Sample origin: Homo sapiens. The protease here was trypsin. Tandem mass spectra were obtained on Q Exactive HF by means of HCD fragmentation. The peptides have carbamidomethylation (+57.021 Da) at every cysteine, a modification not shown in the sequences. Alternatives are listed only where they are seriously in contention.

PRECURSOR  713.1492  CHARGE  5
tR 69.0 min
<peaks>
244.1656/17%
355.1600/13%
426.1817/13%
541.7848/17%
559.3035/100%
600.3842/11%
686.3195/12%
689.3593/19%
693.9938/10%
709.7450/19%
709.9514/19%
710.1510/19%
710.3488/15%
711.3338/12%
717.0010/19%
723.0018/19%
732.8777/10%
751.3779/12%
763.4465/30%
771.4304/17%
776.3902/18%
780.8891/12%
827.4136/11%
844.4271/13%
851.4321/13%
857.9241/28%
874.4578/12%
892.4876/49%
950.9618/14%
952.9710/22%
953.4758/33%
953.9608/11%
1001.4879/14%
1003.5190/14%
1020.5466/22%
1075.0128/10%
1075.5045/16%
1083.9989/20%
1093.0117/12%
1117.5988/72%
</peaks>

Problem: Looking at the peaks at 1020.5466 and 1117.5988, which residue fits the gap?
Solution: The gap amounts to 97.0522; the matching residue is proline (P) at residue mass 97.0528.

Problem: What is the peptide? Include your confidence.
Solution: CPSVIEFGKYEIHTWYSSPYPQEYSRLPK (confidence 99%)

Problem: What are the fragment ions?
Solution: 244.17 -> y2+, 355.16 -> internal PQE, 426.18 -> b4-H2O+, 559.30 -> y9++, 600.38 -> y5+, 686.32 -> b6+, 689.36 -> y11++, 709.75 -> p-NH3^5, 709.95 -> p-NH3^5 13C, 710.15 -> p-NH3^5 13C2, 710.35 -> p-NH3^5 13C3, 732.88 -> y12++, 751.38 -> y18+++, 763.45 -> y6+, 776.39 -> y13++, 857.92 -> y14++, 892.49 -> y7+, 950.96 -> y15++, 1001.49 -> y16++, 1003.52 -> y8-NH3+, 1020.55 -> y8+, 1084.00 -> b18-H2O++, 1093.01 -> b18++, 1117.60 -> y9+

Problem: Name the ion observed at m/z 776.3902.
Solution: Peak m/z 776.3902 -> y13++: the last 13 residues (SSPYPQEYSRLPK), charge 2+.

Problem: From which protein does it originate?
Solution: Histone acetyltransferase KAT6A (KAT6A, Q92794), residues 508 to 536.

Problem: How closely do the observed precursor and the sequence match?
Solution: +0.6 ppm, based on a calculated m/z of 713.1488.